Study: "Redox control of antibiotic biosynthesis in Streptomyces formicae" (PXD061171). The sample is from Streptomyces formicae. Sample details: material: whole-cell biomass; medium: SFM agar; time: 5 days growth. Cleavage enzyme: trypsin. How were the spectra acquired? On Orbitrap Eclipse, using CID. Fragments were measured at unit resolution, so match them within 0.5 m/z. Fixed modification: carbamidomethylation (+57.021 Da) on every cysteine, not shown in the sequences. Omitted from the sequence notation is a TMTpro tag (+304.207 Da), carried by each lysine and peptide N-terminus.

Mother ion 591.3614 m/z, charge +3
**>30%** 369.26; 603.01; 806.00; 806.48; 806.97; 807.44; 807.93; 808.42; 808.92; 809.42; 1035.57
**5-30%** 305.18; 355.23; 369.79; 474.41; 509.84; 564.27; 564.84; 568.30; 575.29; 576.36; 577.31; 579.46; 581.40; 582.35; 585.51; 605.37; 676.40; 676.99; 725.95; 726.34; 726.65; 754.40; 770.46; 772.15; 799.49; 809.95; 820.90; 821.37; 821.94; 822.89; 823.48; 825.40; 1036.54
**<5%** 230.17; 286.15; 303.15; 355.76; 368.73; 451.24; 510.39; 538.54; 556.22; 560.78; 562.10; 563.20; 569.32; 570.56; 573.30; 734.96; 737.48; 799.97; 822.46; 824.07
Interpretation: KPLAGEFVFR
Match probability: 99%
Runners-up: none in contention
Molecular formula: C72[13C]14H136N16[15N]4O19 | Share of listed intensity explained: 37% | Backbone bonds with an ion: 8 of 9 | Observed mass: 1771.062 Da | Stretches of unproven order: P2-L3
Labelled peaks:
a2 806.48
b1++ 369.26
y9 1035.57
b6++ 603.01
y9 isotope 1036.54
b8++ 725.95
b9++ 799.49
b7++ 676.40
y4 568.30
b4++ or y9-NH3++ 509.84
b3++ 474.41
y6 754.40
y2-NH3 305.18
y7 825.40
y4 isotope 569.32
b1 737.48
b5++ 538.54